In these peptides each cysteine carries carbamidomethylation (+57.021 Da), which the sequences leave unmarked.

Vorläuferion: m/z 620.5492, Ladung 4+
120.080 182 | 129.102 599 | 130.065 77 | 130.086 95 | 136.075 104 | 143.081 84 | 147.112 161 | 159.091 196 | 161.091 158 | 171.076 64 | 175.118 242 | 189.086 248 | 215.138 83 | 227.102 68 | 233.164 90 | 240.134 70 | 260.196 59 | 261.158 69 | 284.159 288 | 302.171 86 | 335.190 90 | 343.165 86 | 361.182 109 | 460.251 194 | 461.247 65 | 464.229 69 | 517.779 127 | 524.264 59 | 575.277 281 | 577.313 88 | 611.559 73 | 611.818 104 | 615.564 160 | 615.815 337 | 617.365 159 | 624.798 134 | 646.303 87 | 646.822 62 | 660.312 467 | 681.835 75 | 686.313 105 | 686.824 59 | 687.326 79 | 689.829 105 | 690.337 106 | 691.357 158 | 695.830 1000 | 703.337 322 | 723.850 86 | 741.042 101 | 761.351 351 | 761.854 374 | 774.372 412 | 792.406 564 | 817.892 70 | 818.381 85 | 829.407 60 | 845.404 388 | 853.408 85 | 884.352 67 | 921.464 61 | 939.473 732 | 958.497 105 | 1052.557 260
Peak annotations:
  175.118 y1 +R
  361.182 y3 +AD
  460.251 y4 +V
  575.277 y5 +D
  703.337 y6 +Q
  774.372 y7 +A
  845.404 y8 +A
  958.497 y9 +L
  624.798 b11(2+)
  660.312 b12(2+) +A
  695.830 b13(2+) +A
  464.229 b13(3+)
  761.351 b14(2+) +M
  817.892 b15(2+) +L
  853.408 b16(2+) +A
  686.313 y6-17
  343.165 y6-18(2+)
  686.824 b13-18(2+)
  687.326 b13-17(2+)
  143.081 int(AA)
  136.075 imm Y
  761.854 b14(2+) M+1
Best candidate: VKADRDESSPYAAMLAAQDVADR, probability 90%
Mods: none
Chemical formula: C103H167N31O38S
Monoisotopic mass: 2478.1809 Da
Precursor error: -5.3 ppm
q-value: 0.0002
Protein: Small ribosomal subunit protein uS11 (rps-14, P48150)
Protein positions: 63-85
Taxon: Caenorhabditis elegans

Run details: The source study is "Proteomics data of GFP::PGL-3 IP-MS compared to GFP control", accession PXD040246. Sample origin: Caenorhabditis elegans. Conditions of this sample: material: embryos; treatment: heat stress (26 °C); extract: GFP-Trap immunoprecipitation. The peptides come from proteins digested with trypsin. MS/MS on Orbitrap Exploris 480, fragmentation by HCD.